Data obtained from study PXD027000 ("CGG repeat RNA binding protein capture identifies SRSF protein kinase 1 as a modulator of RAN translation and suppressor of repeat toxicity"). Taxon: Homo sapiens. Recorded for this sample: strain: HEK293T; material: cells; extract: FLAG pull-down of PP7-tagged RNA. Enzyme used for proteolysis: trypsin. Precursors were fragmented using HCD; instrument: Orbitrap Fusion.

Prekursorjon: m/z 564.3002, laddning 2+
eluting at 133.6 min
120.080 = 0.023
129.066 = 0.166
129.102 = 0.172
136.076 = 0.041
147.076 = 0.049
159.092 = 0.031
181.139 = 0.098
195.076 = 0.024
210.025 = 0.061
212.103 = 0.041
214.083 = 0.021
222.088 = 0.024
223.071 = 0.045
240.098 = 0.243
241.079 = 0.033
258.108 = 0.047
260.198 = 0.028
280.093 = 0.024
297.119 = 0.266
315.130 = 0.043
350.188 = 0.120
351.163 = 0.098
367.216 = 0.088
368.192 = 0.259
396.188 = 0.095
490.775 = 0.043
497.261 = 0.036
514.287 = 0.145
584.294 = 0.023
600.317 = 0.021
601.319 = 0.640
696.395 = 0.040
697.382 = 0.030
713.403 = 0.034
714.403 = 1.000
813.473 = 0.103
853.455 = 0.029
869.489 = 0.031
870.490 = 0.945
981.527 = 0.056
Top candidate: EQGVLSFWR(+6) (confidence 99%)
Formula: C46[13C]6H76N14O14
Calculated monoisotopic mass: 1126.5867 Da
Intensity explained: 78%
Order not fixed by the main ion series: E1-Q2
Ions assigned: {"immonium F": 120.080, "immonium W": 159.092, "y1": 181.139, "b2-H2O": 240.098, "b2-NH3": 241.079, "b2": 258.108, "b3-H2O": 297.119, "b3": 315.130, "y2-NH3": 350.188, "y2": 367.216, "b4-H2O": 396.188, "y8-H2O^2": 490.775, "y3-NH3": 497.261, "y3": 514.287, "y4-NH3": 584.294, "y4": 601.319, "y5-H2O": 696.395, "y5-NH3": 697.382, "y5": 714.403, "y6": 813.473, "y7": 870.490, "y8-NH3": 981.527}